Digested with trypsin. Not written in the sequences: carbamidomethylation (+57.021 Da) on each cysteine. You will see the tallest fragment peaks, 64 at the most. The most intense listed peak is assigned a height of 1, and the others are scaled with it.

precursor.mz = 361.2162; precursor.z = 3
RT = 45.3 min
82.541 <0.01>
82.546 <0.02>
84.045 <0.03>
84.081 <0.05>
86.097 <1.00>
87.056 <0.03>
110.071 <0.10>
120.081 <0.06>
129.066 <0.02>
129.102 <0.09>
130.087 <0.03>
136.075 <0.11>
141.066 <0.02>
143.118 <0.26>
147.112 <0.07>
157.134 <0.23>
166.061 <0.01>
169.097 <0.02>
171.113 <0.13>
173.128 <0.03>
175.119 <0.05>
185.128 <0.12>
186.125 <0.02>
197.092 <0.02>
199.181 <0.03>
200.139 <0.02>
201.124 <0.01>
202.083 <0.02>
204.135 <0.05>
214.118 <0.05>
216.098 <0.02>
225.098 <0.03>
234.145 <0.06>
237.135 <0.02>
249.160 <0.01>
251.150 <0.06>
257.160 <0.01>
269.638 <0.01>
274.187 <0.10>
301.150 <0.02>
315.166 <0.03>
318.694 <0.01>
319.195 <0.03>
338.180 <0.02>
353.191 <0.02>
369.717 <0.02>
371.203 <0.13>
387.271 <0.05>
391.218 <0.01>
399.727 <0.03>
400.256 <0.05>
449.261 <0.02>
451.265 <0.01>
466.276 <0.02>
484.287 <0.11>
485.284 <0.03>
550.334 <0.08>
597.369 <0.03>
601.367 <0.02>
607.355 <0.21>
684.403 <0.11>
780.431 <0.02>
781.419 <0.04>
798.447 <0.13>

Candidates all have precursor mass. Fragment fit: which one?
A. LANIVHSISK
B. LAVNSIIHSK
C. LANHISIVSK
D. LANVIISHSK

LAVNSIIHSK, option B. Compare the matched b and y ions: 4 for A, 10 for B, 4 for C and 6 for D.

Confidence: very high
Explained peaks:
K-NH3 immonium 84.081
L/I immonium 86.097
N immonium 87.056
H immonium 110.071
y1-H2O 129.102
y1-NH3 130.087
int. AV-CO 143.118
y1 147.112
a2 157.134
int. AV 171.113
int. SI-CO 173.128
b2 185.128
int. VN-CO 186.125
int. SI 201.124
int. NS 202.083
int. VN 214.118
int. HS 225.098
y2 234.145
int. IH 251.150
int. VNS 301.150
int. NSI 315.166
int. IHS 338.180
y3-H2O 353.191
y3 371.203
y7-NH3++ 391.218
y7++ 399.727
y8++ 449.261
int. SIIH 451.265
y4-H2O 466.276
y4 484.287
y5 597.369
y6 684.403
y7-H2O 780.431
y7-NH3 781.419
y7 798.447